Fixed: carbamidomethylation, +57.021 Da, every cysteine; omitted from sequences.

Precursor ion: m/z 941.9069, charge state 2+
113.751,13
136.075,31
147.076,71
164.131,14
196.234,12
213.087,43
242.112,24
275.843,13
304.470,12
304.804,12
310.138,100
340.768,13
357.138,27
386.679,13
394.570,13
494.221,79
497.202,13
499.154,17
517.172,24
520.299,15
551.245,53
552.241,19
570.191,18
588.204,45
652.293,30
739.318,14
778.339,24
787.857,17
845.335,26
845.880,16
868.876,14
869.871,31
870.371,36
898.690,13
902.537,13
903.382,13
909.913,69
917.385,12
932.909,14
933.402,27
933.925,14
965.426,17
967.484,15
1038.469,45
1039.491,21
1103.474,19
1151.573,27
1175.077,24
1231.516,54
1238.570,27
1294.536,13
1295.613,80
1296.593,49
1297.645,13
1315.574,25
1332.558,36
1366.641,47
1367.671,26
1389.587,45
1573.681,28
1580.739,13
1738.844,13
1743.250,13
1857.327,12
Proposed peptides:
1. SGPDCAGSLKEETGPSYQ | 0.99
Molecular formula: C77H119N21O32S
Calculated monoisotopic mass: 1881.8051 Da
Mass error: -3.1 ppm
Intensity explained: 65%
Source protein: Synaptopodin-2 (SYNPO2, Q9UMS6)
Position in protein: 148-165
Protein's organism: Homo sapiens
Observed mass: 1881.799 Da
Fragment ions:
113.751,13 unknown
136.075,31 immonium Y
147.076,71 y1
164.131,14 unknown
196.234,12 unknown
213.087,43 internal-PD
242.112,24 b3
275.843,13 unknown
304.470,12 unknown
304.804,12 unknown
310.138,100 y2
340.768,13 unknown
357.138,27 b4
386.679,13 unknown
394.570,13 unknown
494.221,79 y4
497.202,13 unknown
499.154,17 b5-H2O
517.172,24 b5
520.299,15 unknown
551.245,53 y5
552.241,19 unknown
570.191,18 b6-H2O
588.204,45 b6
652.293,30 y6
739.318,14 unknown
778.339,24 b16-H2O²⁺
787.857,17 unknown
845.335,26 b9
845.880,16 unknown
868.876,14 b17²⁺
869.871,31 y16²⁺
870.371,36 y16²⁺+i
898.690,13 unknown
902.537,13 unknown
903.382,13 unknown
909.913,69 unknown
917.385,12 unknown
932.909,14 parent-H2O²⁺
933.402,27 parent-NH3²⁺
933.925,14 unknown
965.426,17 unknown
967.484,15 unknown
1038.469,45 y9
1039.491,21 unknown
1103.474,19 unknown
1151.573,27 y10
1175.077,24 unknown
1231.516,54 b12
1238.570,27 y11
1294.536,13 unknown
1295.613,80 y12
1296.593,49 unknown
1297.645,13 unknown
1315.574,25 unknown
1332.558,36 b13
1366.641,47 y13
1367.671,26 unknown
1389.587,45 b14
1573.681,28 b16
1580.739,13 unknown
1738.844,13 unknown
1743.250,13 unknown
1857.327,12 unknown

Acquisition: The sample originates from Homo sapiens. These are HCD spectra.